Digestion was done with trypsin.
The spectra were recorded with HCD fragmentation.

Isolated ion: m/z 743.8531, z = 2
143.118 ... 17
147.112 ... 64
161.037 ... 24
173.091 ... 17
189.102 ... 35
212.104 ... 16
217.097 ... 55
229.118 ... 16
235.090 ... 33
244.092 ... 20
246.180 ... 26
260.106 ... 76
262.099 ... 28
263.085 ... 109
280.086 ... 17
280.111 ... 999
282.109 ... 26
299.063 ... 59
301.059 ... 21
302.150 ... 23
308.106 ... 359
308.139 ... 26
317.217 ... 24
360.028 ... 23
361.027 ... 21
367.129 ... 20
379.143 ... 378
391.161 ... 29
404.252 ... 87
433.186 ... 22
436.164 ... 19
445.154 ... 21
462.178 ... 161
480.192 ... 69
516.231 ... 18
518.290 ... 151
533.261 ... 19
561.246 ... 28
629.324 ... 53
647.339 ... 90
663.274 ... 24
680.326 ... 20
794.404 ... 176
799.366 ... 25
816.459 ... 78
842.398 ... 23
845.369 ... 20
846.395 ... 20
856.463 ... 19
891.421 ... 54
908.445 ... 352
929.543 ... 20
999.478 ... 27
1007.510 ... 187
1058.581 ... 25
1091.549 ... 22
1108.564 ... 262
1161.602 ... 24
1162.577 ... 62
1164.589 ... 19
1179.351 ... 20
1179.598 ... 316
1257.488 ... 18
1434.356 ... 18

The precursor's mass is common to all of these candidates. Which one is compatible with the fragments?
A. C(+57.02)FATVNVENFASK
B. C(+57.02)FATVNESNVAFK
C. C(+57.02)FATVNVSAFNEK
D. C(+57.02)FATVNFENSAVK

Option D. The counts of b and y ions that match are 9 for A, 9 for B, 9 for C and 14 for D.

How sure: 99%
Fragment ions: 147.112 (y1) | 173.091 (int. AT) | 244.092 (int. EN) | 246.180 (y2) | 280.111 (a2) | 308.106 (b2) | 317.217 (y3) | 379.143 (b3) | 391.161 (int. NFE) | 404.252 (y4) | 462.178 (b4-H2O) | 480.192 (b4) | 518.290 (y5) | 561.246 (b5-H2O) | 629.324 (y6-H2O) | 647.339 (y6) | 794.404 (y7) | 891.421 (y8-NH3) | 908.445 (y8) | 1007.510 (y9) | 1091.549 (y10-NH3) | 1108.564 (y10) | 1161.602 (y11-H2O) | 1162.577 (y11-NH3) | 1179.598 (y11)